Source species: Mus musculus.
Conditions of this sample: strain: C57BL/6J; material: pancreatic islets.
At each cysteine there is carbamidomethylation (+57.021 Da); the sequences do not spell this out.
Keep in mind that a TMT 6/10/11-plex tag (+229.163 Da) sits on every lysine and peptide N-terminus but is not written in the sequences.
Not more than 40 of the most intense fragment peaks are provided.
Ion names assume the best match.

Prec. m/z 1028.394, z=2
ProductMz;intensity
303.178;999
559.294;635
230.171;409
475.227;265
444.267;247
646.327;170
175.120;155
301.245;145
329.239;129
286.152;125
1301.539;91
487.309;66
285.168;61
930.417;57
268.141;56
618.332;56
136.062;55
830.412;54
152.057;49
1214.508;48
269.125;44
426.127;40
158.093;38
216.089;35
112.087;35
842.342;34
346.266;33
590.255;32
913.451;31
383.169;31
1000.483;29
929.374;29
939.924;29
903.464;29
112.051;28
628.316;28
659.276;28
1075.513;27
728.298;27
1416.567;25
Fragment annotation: y1 (175.12), y2 (303.18), y4 (475.23), y5 (590.26), b1 (329.24), b2 (444.27), b3 (559.29), b4 (646.33), b6 (830.41), b9 (1075.51), y1-17 (158.09), y2-18 (285.17), y2-17 (286.15), y6-98 (659.28), b4-18 (628.32), b7-18 (913.45), b8-18 (1000.48), a1 (301.25), a4 (618.33), imm(R-17) (112.09), whole tag (230.17)
Best candidate: VDDSPSTSGGS[+79.9663]S[+79.9663]DGDQR
Estimated probability: 60%
Runners-up: VDDSPSTS[+79.9663]GGSS[+79.9663]DGDQR - 15%; VDDSPST[+79.9663]SGGSS[+79.9663]DGDQR - 10%
Localization is not certain.
Protein: Ubiquitin-conjugating enzyme E2 E2 (Ube2e2, Q91W82)
Protein's organism: Mus musculus